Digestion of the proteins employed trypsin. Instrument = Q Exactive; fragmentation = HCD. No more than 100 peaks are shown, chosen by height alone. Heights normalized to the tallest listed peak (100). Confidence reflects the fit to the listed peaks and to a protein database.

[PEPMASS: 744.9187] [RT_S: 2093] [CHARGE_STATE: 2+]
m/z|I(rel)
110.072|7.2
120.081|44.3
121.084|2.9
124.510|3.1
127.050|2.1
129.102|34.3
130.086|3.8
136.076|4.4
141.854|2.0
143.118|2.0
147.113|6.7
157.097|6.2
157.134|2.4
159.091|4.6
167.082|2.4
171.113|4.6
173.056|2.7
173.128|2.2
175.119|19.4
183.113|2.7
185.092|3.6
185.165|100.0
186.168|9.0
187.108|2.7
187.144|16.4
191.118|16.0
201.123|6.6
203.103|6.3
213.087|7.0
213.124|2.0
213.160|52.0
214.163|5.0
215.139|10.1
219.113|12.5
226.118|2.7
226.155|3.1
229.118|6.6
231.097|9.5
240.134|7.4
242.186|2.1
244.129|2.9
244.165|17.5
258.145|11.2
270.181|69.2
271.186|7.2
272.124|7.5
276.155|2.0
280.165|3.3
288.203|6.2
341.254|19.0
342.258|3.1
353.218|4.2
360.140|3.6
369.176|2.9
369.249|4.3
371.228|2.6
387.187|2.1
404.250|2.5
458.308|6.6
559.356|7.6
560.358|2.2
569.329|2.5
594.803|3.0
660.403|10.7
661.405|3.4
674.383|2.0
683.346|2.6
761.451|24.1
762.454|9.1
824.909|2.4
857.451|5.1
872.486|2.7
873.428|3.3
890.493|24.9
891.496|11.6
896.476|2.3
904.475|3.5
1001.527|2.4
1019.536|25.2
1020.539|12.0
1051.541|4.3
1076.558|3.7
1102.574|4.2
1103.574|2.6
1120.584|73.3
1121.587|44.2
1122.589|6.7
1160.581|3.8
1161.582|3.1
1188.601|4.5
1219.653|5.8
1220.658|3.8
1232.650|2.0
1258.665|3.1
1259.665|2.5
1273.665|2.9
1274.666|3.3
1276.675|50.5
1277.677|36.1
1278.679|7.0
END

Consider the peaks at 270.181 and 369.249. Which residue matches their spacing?
gap=99.068; residue=valine (V); residue mass=99.068

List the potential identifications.
VIGVTEETTTGLIR
How sure: confident

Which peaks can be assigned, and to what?
int(GV-28)	129.102
int(IG-28)	143.118
int(GV)	157.097
int(IG)	171.113
int(VT-28)	173.128
y1	175.119
int(VT-18)	183.113
int(TT-18)	185.092
a2	185.165
a2 iso1	186.168
int(VT)	201.123
int(TT)	203.103
int(TE-18)	213.087
b2	213.160
b2 iso1	214.163
int(TE)	231.097
int(GVT-18)	240.134
a3	242.186
int(GVT)	258.145
b3	270.181
b3 iso1	271.186
y2	288.203
a4	341.254
a4 iso1	342.258
int(TEE)	360.140
b4	369.249
int(IGVT)	371.228
int(GVTE)	387.187
y4	458.308
y5	559.356
y5 iso1	560.358
y6	660.403
y6 iso1	661.405
y7	761.451
y7 iso1	762.454
y8-18	872.486
y8	890.493
y8 iso1	891.496
y9-18	1001.527
y9	1019.536
y9 iso1	1020.539
y10-18	1102.574
y10-18 iso1	1103.574
y10	1120.584
y10 iso1	1121.587
y10 iso2	1122.589
y11	1219.653
y11 iso1	1220.658
y12-18	1258.665
y12-18 iso1	1259.665
y12	1276.675
y12 iso1	1277.677
y12 iso2	1278.679

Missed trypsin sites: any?
No missed cleavages.